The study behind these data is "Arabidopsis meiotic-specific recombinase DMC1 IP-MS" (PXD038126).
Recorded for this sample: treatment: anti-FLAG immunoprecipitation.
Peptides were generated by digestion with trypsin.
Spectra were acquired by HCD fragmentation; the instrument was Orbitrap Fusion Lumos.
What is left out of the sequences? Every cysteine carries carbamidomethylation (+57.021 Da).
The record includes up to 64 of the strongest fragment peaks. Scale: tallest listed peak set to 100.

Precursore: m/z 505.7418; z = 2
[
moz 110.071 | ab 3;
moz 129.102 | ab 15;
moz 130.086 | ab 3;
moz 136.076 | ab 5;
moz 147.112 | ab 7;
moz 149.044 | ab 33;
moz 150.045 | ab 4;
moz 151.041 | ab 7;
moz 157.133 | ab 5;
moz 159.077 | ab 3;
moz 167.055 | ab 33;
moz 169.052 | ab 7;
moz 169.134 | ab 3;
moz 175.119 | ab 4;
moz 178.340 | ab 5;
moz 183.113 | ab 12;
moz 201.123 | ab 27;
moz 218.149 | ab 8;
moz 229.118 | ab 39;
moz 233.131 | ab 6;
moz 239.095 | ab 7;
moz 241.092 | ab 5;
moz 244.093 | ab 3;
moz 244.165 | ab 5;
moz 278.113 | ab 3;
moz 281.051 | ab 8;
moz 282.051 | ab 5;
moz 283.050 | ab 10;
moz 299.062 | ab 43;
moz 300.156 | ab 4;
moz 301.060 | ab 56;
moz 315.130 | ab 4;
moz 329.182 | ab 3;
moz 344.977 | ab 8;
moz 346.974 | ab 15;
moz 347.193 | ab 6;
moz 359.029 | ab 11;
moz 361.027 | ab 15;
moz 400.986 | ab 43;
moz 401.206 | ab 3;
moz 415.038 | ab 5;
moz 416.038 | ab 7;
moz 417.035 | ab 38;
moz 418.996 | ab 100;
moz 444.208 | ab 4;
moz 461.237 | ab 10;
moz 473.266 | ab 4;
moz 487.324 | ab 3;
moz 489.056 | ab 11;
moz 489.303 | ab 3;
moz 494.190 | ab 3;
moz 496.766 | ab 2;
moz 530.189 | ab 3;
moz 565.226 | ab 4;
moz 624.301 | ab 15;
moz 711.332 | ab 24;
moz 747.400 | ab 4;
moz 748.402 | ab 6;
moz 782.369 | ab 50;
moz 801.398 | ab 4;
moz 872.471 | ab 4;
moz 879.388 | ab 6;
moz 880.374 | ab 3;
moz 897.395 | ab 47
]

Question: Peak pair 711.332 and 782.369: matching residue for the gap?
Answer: The spacing comes out at 71.037. That corresponds to alanine (A), residue mass 71.037.

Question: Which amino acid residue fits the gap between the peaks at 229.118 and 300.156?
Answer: Between the peaks lies a gap of 71.038, matching alanine (A), for which the residue mass is 71.037.

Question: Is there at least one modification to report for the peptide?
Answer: Nope.

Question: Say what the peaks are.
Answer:
y7	782.369
y8	897.395
b2	229.118
a2	201.123
y6	711.332
y1-H2O	129.102
y5	624.301
y4	461.237
y2	218.149
y1	147.112
y3	347.193
y8-H2O	879.388
immonium Y	136.076
b3	300.156
NEA internal	315.130
y4-NH3	444.208
y8-NH3	880.374
y1-NH3	130.086
SYNE internal	494.190
y3-H2O	329.182

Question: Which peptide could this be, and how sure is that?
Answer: LDASYNEAK (prob. 99%)